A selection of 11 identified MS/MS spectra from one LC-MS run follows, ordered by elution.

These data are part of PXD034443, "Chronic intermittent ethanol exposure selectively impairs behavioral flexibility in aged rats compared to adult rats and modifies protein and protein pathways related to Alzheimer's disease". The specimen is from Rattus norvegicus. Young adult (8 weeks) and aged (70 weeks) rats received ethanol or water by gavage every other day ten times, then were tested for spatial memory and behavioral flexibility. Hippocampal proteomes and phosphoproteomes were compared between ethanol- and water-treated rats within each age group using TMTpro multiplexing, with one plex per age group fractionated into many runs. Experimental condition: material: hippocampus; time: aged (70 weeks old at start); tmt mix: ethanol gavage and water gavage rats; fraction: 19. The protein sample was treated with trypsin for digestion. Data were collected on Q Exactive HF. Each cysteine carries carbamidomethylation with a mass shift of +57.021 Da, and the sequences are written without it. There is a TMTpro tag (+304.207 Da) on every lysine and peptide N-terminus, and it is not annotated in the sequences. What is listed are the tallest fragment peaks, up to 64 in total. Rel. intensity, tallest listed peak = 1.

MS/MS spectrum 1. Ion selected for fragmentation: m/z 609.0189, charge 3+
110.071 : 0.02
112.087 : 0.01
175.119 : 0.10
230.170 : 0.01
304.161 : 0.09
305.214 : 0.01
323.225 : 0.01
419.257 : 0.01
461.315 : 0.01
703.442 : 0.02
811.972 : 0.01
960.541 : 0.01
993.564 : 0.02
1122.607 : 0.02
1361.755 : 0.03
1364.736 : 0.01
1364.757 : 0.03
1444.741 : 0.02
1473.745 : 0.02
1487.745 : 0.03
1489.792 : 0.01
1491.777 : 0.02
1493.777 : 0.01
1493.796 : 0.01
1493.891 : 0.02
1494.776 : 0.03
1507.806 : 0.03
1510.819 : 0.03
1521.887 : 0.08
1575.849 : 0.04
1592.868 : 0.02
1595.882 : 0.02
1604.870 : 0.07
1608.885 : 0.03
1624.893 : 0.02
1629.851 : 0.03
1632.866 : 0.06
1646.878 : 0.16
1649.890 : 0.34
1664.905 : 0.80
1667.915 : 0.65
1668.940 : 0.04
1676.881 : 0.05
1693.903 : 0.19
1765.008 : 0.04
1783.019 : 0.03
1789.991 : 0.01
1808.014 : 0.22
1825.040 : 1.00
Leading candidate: RIEEQKEER (prob. 0.90)
What each peak is:
175.119: y1 +R
304.161: y2 +E
993.564: y5 +QKE
1122.607: y6 +E
1364.736: y8 +IE
461.315: b1 +R
703.442: b3 +IE
960.541: b5 +EQ
1521.887: b7 +KE
1493.891: a7
1825.040: prec
112.087: R-NH3 immonium
305.214: tag ion

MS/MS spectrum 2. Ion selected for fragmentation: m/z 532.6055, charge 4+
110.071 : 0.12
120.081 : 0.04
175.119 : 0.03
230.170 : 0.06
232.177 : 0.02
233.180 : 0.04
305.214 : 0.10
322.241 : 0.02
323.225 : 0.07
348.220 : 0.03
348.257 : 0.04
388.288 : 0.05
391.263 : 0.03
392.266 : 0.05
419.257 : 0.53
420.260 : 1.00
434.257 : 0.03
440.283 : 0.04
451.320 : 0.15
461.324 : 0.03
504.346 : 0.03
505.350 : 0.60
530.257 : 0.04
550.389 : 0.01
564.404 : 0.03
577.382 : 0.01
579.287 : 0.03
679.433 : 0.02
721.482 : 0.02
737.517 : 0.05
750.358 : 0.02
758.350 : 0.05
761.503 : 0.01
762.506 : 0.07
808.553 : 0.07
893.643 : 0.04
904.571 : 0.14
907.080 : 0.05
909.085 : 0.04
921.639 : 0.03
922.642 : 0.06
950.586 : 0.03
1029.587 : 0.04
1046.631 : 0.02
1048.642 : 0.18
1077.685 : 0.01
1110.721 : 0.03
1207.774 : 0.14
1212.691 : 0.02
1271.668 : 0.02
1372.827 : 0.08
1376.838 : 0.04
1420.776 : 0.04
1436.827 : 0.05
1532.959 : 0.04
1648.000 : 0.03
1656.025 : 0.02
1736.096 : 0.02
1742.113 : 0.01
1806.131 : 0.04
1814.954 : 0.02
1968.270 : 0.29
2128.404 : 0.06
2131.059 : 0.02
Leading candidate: KALPPEKK (prob. 0.90)
What each peak is:
451.320: y1 +K
737.517: b1 +K
808.553: b2 +A
921.639: b3 +L
461.324: b3^2
893.643: a3
305.214: tag ion

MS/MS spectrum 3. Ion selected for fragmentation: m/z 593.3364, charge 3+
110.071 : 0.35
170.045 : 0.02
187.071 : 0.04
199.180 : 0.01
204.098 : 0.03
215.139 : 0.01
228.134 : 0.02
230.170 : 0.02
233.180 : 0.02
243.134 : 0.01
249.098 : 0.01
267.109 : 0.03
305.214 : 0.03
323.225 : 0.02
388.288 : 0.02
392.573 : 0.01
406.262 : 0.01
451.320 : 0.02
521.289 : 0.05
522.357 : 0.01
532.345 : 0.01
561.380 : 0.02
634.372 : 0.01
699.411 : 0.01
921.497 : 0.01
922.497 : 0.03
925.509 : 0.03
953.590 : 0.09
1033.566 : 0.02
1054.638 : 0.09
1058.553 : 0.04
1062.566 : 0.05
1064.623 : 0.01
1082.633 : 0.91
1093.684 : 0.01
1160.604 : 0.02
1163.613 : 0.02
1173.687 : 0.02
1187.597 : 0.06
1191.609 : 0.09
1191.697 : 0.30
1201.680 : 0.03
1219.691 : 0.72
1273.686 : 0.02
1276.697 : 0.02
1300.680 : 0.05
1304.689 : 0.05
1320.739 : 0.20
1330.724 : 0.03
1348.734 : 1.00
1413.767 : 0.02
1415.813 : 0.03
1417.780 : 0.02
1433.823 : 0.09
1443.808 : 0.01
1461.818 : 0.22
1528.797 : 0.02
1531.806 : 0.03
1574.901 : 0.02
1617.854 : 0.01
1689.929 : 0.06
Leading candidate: TDKEHELLNA (prob. 0.99)
What each peak is:
204.098: y2 +NA
406.262: b1 +T
521.289: b2 +D
953.590: b3 +K
1082.633: b4 +E
1219.691: b5 +H
1348.734: b6 +E
1461.818: b7 +L
1574.901: b8 +L
187.071: y2-NH3
1064.623: b4-H2O
1201.680: b5-H2O
1330.724: b6-H2O
1443.808: b7-H2O
1054.638: a4
1191.697: a5
1320.739: a6
1433.823: a7
215.139: int. EL-CO
228.134: int. LN
243.134: int. EL
249.098: int. EH-H2O
267.109: int. EH
699.411: int. KEH
110.071: H immonium
305.214: tag ion

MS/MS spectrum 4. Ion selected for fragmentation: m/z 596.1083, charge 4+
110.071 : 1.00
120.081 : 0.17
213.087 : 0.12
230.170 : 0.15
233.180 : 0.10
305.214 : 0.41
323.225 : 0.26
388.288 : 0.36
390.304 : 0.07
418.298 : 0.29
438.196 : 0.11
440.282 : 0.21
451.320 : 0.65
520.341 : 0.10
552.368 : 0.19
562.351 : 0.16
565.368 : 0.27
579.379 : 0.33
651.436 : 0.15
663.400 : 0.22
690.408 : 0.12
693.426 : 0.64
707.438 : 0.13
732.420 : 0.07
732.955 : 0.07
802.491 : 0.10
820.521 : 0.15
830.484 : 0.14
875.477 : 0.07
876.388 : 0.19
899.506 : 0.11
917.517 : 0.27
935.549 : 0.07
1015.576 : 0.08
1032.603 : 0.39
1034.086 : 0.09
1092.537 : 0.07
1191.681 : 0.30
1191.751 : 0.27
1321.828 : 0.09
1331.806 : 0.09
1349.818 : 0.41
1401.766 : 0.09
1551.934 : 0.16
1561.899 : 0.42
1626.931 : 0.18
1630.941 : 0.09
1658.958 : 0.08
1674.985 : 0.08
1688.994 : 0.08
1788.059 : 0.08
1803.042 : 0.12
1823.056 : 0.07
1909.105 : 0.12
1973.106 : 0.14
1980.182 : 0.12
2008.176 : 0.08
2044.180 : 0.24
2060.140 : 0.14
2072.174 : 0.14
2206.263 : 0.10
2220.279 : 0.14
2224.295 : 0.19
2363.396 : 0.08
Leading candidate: IFQHSKPDLQQK (prob. 0.99)
What each peak is:
451.320: y1 +K
579.379: y2 +Q
707.438: y3 +Q
820.521: y4 +L
935.549: y5 +D
1032.603: y6 +P
732.955: y7^2 +K
1551.934: y8 +S
1688.994: y9 +H
418.298: b1 +I
565.368: b2 +F
693.426: b3 +Q
830.484: b4 +H
917.517: b5 +S
1349.818: b6 +K
1561.899: b8 +PD
1674.985: b9 +L
1803.042: b10 +Q
562.351: y2-NH3
690.408: y3-NH3
1015.576: y6-NH3
899.506: b5-H2O
1331.806: b6-H2O
390.304: a1
802.491: a4
1321.828: a6
213.087: int. PD
520.341: int. SK
732.420: int. SKPD
110.071: H immonium
120.081: F immonium
305.214: tag ion

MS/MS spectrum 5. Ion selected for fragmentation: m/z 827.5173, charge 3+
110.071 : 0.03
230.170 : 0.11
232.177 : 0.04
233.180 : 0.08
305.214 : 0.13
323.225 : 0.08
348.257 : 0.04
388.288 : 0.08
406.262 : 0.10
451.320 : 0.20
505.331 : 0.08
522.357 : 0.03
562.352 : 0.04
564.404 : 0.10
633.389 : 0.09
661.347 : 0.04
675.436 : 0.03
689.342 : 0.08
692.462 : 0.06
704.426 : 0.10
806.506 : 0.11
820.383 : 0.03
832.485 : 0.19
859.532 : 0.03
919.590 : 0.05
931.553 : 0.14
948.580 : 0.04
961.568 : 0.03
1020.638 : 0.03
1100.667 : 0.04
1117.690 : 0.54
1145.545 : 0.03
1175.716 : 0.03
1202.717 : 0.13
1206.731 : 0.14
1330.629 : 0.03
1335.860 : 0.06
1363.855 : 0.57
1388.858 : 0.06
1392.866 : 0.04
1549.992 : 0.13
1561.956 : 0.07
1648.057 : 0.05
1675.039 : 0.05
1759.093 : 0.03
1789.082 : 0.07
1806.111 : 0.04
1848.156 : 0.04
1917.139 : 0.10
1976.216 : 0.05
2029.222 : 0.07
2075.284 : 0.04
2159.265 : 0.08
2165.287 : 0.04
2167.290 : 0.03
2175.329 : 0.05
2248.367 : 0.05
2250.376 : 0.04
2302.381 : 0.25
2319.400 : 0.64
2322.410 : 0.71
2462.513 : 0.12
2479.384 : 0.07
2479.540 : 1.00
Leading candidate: TVGAAQVKPTLNQLK (prob. 0.99)
What each peak is:
451.320: y1 +K
564.404: y2 +L
692.462: y3 +Q
806.506: y4 +N
919.590: y5 +L
1020.638: y6 +T
1117.690: y7 +P
1549.992: y8 +K
1848.156: y11 +AQV
1976.216: y13 +GA
2075.284: y14 +V
406.262: b1 +T
505.331: b2 +V
562.352: b3 +G
633.389: b4 +A
704.426: b5 +A
832.485: b6 +Q
931.553: b7 +V
1363.855: b8 +K
1561.956: b10 +PT
1675.039: b11 +L
1789.082: b12 +N
1917.139: b13 +Q
675.436: y3-NH3
1100.667: y7-NH3
1759.093: y10-H2O
1335.860: a8
305.214: tag ion

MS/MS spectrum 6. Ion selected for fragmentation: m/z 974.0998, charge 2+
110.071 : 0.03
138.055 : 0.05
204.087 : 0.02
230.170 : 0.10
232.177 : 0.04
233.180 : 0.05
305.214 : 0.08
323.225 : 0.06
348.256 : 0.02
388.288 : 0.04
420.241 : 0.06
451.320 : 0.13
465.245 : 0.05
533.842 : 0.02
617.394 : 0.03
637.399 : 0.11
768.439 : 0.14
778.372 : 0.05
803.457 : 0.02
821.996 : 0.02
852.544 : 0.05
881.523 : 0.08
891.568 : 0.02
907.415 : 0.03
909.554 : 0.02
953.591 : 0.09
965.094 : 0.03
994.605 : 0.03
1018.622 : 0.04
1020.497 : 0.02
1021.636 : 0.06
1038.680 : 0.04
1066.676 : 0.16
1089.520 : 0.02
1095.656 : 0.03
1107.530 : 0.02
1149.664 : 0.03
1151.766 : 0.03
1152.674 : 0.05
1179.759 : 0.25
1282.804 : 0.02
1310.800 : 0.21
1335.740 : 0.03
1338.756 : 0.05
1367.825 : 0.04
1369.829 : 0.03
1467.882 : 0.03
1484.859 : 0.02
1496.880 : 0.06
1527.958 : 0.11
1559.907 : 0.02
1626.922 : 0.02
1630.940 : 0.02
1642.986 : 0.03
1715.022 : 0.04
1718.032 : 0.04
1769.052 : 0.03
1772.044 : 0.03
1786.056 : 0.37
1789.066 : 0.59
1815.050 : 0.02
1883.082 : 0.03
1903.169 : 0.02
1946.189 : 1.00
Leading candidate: DKTIIMWK (prob. 0.99)
What each peak is:
451.320: y1 +K
637.399: y2 +W
768.439: y3 +M
881.523: y4 +I
994.605: y5 +I
1095.656: y6 +T
1527.958: y7 +K
420.241: b1 +D
852.544: b2 +K
953.591: b3 +T
1066.676: b4 +I
533.842: b4^2
1179.759: b5 +I
1310.800: b6 +M
1496.880: b7 +W
1038.680: a4
1151.766: a5
1282.804: a6
965.094: prec-H2O^2
305.214: tag ion

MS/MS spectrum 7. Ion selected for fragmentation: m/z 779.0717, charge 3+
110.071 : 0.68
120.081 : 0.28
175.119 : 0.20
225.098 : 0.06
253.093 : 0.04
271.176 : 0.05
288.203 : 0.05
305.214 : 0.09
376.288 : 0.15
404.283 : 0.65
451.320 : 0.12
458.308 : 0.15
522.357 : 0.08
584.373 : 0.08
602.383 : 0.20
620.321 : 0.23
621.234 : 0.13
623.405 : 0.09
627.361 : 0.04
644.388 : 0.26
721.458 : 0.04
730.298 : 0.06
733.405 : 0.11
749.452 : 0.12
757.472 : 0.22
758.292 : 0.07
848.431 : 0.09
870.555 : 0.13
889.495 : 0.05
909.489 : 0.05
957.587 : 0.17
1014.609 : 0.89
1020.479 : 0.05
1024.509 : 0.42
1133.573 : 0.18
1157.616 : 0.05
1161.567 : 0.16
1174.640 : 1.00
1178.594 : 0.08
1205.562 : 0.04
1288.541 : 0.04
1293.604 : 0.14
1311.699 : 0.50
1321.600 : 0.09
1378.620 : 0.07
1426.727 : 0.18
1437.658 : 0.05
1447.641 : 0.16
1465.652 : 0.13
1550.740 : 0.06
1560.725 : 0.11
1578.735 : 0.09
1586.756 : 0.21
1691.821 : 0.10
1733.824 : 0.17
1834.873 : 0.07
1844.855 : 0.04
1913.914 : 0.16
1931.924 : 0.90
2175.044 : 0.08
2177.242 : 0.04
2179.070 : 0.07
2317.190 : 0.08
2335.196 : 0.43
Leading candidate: VPTFCDHCGSLLWGLLR (prob. 0.99)
What each peak is:
175.119: y1 +R
288.203: y2 +L
458.308: y4 +GL
644.388: y5 +W
757.472: y6 +L
870.555: y7 +L
957.587: y8 +S
1014.609: y9 +G
1174.640: y10 +C
1311.699: y11 +H
1426.727: y12 +D
1586.756: y13 +C
1733.824: y14 +F
1834.873: y15 +T
1931.924: y16 +P
404.283: b1 +V
602.383: b3 +PT
749.452: b4 +F
909.489: b5 +C
1024.509: b6 +D
1161.567: b7 +H
1321.600: b8 +C
1378.620: b9 +G
1465.652: b10 +S
1578.735: b11 +L
1691.821: b12 +L
271.176: y2-NH3
627.361: y5-NH3
1157.616: y10-NH3
1913.914: y16-H2O
584.373: b3-H2O
1447.641: b10-H2O
1560.725: b11-H2O
376.288: a1
721.458: a4
1133.573: a7
1293.604: a8
1437.658: a10
1550.740: a11
2335.196: prec
225.098: int. DH-CO
253.093: int. DH
621.234: int. PTFCD
758.292: int. PTFCDH
110.071: H immonium
120.081: F immonium
305.214: tag ion

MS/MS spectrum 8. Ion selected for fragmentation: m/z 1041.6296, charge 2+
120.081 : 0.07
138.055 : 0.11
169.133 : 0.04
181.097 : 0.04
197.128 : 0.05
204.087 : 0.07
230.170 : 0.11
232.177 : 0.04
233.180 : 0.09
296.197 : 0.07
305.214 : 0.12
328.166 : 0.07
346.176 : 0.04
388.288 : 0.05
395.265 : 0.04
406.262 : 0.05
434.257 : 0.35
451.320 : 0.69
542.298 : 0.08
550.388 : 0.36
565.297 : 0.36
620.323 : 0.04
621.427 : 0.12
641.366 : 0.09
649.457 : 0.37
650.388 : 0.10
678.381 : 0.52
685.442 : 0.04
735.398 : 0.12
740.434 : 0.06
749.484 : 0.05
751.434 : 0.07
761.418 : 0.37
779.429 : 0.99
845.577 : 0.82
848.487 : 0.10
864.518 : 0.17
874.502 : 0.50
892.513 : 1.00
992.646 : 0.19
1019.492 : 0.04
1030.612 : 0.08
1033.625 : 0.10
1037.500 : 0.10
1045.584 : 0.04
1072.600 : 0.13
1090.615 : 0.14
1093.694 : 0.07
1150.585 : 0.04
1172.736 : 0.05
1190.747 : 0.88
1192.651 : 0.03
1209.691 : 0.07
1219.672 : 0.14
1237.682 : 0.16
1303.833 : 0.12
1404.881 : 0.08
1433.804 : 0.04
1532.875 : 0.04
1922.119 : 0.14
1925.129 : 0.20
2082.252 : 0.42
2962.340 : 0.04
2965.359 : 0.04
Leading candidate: EMLTLPTFPVVVK (prob. 0.99)
What each peak is:
451.320: y1 +K
550.388: y2 +V
649.457: y3 +V
845.577: y5 +PV
992.646: y6 +F
1093.694: y7 +T
1190.747: y8 +P
1303.833: y9 +L
1404.881: y10 +T
434.257: b1 +E
565.297: b2 +M
678.381: b3 +L
779.429: b4 +T
892.513: b5 +L
1090.615: b7 +PT
1237.682: b8 +F
1433.804: b10 +PV
1532.875: b11 +V
1172.736: y8-H2O
761.418: b4-H2O
874.502: b5-H2O
1072.600: b7-H2O
1219.672: b8-H2O
406.262: a1
650.388: a3
751.434: a4
864.518: a5
1209.691: a8
2082.252: prec
169.133: int. PV-CO
197.128: int. PV
296.197: int. PVV
328.166: int. PTF-H2O
346.176: int. PTF
395.265: int. PVVV
542.298: int. PTFPV
641.366: int. PTFPVV
120.081: F immonium
305.214: tag ion

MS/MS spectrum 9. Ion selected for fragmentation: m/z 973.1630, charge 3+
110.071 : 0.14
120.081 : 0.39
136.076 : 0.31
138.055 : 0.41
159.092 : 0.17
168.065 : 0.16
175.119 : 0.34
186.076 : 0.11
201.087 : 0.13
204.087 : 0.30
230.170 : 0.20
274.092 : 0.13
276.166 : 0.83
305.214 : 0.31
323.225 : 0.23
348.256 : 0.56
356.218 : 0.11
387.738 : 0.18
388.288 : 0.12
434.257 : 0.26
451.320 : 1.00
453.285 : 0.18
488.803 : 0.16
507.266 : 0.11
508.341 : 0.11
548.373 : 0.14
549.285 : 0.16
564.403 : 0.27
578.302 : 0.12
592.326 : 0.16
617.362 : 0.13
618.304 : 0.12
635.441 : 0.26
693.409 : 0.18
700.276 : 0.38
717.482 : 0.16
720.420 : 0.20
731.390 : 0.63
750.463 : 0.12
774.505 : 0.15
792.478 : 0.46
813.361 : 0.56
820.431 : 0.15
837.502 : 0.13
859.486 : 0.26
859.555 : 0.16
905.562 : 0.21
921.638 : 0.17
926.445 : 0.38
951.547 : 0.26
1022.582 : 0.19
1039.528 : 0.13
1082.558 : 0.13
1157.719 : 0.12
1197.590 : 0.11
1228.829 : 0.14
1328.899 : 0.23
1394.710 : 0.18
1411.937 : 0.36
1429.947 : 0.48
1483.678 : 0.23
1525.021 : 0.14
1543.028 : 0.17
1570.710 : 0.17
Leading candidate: SSITVIAEELSGNDDYVELAFNAR (prob. 0.90)
What each peak is:
175.119: y1 +R
507.266: y4 +FNA
578.302: y5 +A
820.431: y7 +EL
1082.558: y9 +YV
1197.590: y10 +D
1483.678: y13 +GND
1570.710: y14 +S
693.409: b4
792.478: b5 +V
905.562: b6 +I
120.081: F immonium
136.076: Y immonium
305.214: tag ion

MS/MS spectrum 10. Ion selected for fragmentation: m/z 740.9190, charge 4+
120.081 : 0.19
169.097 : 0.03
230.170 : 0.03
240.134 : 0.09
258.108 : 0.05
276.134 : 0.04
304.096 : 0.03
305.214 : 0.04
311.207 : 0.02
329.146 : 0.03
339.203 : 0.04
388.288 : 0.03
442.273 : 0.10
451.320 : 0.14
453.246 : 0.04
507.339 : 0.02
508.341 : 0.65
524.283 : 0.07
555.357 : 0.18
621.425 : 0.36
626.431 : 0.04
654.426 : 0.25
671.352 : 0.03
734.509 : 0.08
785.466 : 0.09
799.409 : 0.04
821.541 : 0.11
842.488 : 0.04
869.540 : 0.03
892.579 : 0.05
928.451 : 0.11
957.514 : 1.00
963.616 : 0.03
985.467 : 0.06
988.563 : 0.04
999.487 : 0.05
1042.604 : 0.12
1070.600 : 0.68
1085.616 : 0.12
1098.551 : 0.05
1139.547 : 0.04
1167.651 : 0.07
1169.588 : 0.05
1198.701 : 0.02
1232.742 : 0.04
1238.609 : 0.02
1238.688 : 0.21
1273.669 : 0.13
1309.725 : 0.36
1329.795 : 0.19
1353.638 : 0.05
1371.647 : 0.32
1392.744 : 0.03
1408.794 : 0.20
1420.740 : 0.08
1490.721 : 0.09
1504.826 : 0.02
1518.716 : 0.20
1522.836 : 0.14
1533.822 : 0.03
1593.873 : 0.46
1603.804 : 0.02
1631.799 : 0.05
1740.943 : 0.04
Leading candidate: HLVMGDIPAAVNAFQEAASLLGK (prob. 0.99)
What each peak is:
451.320: y1 +K
508.341: y2 +G
621.425: y3 +L
734.509: y4 +L
821.541: y5 +S
892.579: y6 +A
963.616: y7 +A
442.273: b1 +H
555.357: b2 +L
654.426: b3 +V
785.466: b4 +M
842.488: b5 +G
957.514: b6 +D
1070.600: b7 +I
1167.651: b8 +P
1238.688: b9 +A
1309.725: b10 +A
1408.794: b11 +V
1522.836: b12 +N
1593.873: b13 +A
1740.943: b14 +F
1504.826: b12-H2O
626.431: a3
1042.604: a7
169.097: int. PA
240.134: int. PAA
258.108: int. QE
276.134: int. FQ
304.096: int. MGD
329.146: int. QEA
339.203: int. PAAV
453.246: int. PAAVN
524.283: int. PAAVNA
120.081: F immonium
305.214: tag ion

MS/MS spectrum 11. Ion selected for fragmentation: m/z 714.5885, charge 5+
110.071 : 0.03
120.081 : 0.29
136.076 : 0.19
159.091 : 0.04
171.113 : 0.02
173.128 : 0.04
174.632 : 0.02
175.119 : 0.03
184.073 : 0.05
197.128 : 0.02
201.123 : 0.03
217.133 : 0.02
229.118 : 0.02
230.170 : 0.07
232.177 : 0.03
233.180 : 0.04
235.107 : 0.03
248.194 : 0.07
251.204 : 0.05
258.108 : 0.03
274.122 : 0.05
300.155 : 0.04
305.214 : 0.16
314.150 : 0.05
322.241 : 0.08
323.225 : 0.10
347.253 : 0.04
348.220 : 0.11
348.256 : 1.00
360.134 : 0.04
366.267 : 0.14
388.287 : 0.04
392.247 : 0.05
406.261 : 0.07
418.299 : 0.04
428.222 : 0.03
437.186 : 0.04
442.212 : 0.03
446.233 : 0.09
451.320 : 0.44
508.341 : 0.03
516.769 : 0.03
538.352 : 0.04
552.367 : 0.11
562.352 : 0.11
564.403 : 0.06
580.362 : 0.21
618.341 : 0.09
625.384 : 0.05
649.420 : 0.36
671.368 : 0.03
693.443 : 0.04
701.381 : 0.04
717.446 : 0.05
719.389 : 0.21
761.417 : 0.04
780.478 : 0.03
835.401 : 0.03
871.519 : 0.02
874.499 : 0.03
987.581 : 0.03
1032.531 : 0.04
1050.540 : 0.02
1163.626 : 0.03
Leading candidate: TPDTPFSLFEGM[Oxidation]AGTIYFLADLLVPTK (prob. 0.90)
What each peak is:
451.320: y1 +K
552.367: y2 +T
649.420: y3 +P
406.261: b1 +T
618.341: b3 +PD
719.389: b4 +T
1050.540: b7 +PFS
1163.626: b8 +L
701.381: b4-H2O
1032.531: b7-H2O
300.155: int. LAD
120.081: F immonium
136.076: Y immonium
305.214: tag ion